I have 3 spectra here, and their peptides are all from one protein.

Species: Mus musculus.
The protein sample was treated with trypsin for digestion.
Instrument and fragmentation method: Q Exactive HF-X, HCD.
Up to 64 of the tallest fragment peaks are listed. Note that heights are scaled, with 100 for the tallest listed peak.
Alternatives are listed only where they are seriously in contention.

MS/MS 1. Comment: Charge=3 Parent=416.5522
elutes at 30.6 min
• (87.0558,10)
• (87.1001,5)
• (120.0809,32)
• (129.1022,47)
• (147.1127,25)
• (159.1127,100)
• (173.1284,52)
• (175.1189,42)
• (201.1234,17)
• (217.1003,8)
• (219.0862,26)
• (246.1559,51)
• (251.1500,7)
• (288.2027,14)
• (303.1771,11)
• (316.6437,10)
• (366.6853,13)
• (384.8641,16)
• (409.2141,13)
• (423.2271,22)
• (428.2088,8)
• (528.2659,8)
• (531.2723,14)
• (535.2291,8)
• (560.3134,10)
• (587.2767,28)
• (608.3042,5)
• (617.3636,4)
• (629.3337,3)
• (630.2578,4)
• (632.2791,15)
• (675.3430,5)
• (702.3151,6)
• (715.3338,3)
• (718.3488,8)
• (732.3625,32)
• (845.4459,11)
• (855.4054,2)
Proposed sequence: SVCLIGDKEQR
Confidence: very strong, 99%
Assigned peaks: 175.1189 is y(1) | 303.1771 is y(2) | 560.3134 is y(4) | 675.3430 is y(5) | 732.3625 is y(6) | 366.6853 is y(6)++ | 845.4459 is y(7) | 423.2271 is y(7)++ | 531.2723 is y(9)++ | 715.3338 is y(6)-NH3 | 528.2659 is b(10)-H2O++ | 159.1127 is a(2)

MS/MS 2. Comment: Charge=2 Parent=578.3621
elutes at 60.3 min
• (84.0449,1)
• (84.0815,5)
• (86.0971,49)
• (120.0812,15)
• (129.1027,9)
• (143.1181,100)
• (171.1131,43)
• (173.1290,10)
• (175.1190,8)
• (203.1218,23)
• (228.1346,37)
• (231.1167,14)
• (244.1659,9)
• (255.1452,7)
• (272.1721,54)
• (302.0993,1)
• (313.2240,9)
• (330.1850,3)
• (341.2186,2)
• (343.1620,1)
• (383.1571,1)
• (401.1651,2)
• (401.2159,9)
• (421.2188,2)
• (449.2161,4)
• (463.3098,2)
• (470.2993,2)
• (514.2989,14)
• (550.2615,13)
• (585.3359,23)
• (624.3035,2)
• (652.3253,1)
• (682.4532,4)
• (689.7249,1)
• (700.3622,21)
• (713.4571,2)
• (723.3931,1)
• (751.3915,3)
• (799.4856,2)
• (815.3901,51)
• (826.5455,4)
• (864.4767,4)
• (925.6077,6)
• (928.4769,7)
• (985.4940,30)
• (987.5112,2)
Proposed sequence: MVVLDKLLPK
Confidence: very strong, 99%
Assigned peaks: 244.1659 is y(2) | 713.4571 is y(6) | 826.5455 is y(7) | 925.6077 is y(8) | 463.3098 is y(8)++ | 231.1167 is b(2) | 330.1850 is b(3) | 799.4856 is b(7) | 129.1027 is y(1)-H2O | 203.1218 is a(2) | 84.0815 is Imm-K-NH3 | 86.0971 is Imm-L/I

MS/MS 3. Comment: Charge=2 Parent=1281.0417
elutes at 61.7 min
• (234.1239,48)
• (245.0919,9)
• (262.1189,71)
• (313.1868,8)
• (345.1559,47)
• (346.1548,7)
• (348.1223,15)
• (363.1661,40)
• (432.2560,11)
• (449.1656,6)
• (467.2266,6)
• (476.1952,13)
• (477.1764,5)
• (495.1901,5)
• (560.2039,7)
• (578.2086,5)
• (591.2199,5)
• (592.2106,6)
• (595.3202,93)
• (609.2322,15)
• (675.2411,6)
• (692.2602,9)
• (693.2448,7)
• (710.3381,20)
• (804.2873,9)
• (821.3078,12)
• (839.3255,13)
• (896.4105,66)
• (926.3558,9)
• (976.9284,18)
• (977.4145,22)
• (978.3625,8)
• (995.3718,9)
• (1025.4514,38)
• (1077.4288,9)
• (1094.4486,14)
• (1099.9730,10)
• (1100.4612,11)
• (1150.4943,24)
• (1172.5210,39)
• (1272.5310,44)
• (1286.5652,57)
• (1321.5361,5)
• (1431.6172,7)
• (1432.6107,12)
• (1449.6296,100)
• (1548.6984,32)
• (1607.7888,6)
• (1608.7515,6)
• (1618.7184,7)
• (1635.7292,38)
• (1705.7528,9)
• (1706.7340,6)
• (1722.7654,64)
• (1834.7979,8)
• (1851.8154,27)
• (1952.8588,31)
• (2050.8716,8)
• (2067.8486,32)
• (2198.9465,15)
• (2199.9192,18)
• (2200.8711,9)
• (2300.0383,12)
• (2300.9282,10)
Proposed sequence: NFTMDTESSVYNFEGEDYREK
Confidence: very strong, 99%
Assigned peaks: 432.2560 is y(3) | 595.3202 is y(4) | 896.4105 is y(7) | 1025.4514 is y(8) | 1172.5210 is y(9) | 1286.5652 is y(10) | 1449.6296 is y(11) | 1548.6984 is y(12) | 1635.7292 is y(13) | 1722.7654 is y(14) | 1851.8154 is y(15) | 1952.8588 is y(16) | 976.9284 is y(16)++ | 1099.9730 is y(18)++ | 1150.4943 is y(19)++ | 262.1189 is b(2) | 363.1661 is b(3) | 609.2322 is b(5) | 839.3255 is b(7) | 926.3558 is b(8) | 1431.6172 is y(11)-H2O | 1432.6107 is y(11)-NH3 | 245.0919 is b(2)-NH3 | 345.1559 is b(3)-H2O | 476.1952 is b(4)-H2O | 477.1764 is b(4)-NH3 | 591.2199 is b(5)-H2O | 592.2106 is b(5)-NH3 | 821.3078 is b(7)-H2O | 995.3718 is b(9)-H2O | 1094.4486 is b(10)-H2O | 234.1239 is a(2) | 1272.5310 is precursor-NH3++ | 348.1223 is internal TMD | 495.1901 is internal FTMD

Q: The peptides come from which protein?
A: SWI/SNF-related matrix-associated actin-dependent regulator of chromatin subfamily A member 5 (Smarca5, Q91ZW3).

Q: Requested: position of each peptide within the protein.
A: SVCLIGDKEQR (256-266), MVVLDKLLPK (484-493), NFTMDTESSVYNFEGEDYREK (701-721).

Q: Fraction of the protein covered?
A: 42 of 1051 residues; coverage 4%.